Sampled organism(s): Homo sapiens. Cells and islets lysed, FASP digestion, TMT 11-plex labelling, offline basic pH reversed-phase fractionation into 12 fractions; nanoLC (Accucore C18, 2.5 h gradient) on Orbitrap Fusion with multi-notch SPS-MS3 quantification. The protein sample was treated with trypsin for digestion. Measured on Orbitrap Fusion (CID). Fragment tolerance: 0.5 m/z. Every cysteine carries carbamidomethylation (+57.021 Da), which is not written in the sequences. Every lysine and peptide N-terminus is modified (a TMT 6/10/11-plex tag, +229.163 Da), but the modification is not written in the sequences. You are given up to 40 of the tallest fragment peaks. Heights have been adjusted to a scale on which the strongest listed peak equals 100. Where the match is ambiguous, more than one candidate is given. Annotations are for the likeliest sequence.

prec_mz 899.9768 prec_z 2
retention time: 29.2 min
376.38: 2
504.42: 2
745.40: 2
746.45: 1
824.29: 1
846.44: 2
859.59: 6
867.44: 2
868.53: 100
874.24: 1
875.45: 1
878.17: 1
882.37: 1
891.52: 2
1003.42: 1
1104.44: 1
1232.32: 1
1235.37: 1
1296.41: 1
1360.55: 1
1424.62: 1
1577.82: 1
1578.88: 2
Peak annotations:
- 376.38: y1
- 504.42: y2
Proposed sequence: STMM(ox)TQEQIQK, probability 50%; alternatively STM(ox)MTQEQIQK, probability 40%
Organism: Homo sapiens; Precursor neutral mass: 1797.939 Da